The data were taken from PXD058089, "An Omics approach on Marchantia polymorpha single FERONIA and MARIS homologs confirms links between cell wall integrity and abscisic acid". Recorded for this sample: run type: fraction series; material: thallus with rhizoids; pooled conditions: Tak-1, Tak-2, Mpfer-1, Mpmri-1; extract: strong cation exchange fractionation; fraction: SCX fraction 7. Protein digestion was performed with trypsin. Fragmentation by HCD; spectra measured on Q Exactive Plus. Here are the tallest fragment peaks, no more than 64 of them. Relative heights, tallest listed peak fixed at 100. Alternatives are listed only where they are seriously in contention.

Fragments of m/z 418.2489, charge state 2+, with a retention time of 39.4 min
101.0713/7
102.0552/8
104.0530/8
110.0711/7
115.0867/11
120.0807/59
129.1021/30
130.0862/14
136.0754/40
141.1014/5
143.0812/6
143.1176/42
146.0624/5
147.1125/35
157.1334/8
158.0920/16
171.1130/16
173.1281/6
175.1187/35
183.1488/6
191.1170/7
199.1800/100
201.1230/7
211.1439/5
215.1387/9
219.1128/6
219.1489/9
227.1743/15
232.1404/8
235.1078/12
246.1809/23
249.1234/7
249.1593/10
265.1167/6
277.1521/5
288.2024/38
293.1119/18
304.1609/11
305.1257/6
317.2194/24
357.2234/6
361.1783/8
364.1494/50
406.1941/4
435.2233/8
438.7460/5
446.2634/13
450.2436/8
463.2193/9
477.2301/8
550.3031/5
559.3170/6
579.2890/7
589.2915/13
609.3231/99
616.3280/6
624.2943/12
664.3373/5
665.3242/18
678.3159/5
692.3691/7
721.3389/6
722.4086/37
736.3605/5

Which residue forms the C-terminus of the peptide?
Residue: lysine (K).

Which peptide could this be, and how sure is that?
IIYEAVK
Conf.: 99%
Close rivals: none found

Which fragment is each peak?
199.1800 = a_2, 609.3231 = y_5, 364.1494 = internal YEA, 136.0754 = Y immonium, 722.4086 = y_6, 147.1125 = y_1, 129.1021 = y_1-H2O, 317.2194 = y_3, 246.1809 = y_2, 227.1743 = b_2, 130.0862 = y_1-NH3, 446.2634 = y_4, 463.2193 = internal YEAV, 477.2301 = internal IYEA, 102.0552 = E immonium, 406.1941 = internal IYE

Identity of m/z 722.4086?
You are looking at y_6 at m/z 722.4086, which corresponds to the last 6 residues (IYEAVK), charge 1+.

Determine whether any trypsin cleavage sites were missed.
No missed cleavages.